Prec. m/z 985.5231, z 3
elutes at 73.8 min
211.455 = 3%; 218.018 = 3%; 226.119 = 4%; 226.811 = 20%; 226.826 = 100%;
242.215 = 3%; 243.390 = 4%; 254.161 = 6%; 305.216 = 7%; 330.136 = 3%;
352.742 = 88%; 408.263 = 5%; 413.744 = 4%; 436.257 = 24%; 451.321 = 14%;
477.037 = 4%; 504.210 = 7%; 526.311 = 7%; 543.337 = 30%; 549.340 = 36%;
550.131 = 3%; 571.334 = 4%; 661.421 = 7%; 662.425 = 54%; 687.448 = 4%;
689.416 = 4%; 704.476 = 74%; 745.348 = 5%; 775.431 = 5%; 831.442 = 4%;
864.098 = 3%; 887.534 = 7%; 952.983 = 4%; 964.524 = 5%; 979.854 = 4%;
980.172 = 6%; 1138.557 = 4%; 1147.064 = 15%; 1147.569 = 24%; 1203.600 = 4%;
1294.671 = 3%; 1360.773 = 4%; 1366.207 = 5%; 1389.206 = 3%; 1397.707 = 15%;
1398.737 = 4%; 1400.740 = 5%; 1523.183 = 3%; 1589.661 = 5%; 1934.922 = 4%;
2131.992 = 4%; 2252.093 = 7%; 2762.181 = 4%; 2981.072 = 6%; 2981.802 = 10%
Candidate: [TMTpro]-MLLPQYDENGEAIEVEDPRK[TMTpro] (0.90)
Formula: C117[13C]14H210N28[15N]4O42S
Intensity explained: 56%
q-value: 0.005
Species: Bdellovibrio bacteriovorus
Order not fixed by the main ion series: P4-Q5, D7-E8, N9-E11, A12-D17, P18-R19
Ions assigned: 352.742 y3++; 704.476 y3+; 662.425 b3+; 549.340 b2+; 1147.569 y17++ M+1; 436.257 b1+; 1147.064 y17++; 451.321 y1+; 305.216 whole tag; 504.210 int. PQYD; 887.534 b5+; 254.161 int. PR; 408.263 a1+; 979.854 precursor-NH3+++; 1138.557 y17-NH3++; 1360.773 y9+; 687.448 y3-NH3+; 226.119 int. PQ; 952.983 y14++; 1294.671 b8+

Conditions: Sample species: Bdellovibrio bacteriovorus HD100. Recorded for this sample: strain: HD100 and K-12 MG1655; material: cell pellet; genotype: wild type; medium: Ca/HEPES buffer. The peptides result from digestion with trypsin. MS instrument: Orbitrap Fusion Lumos.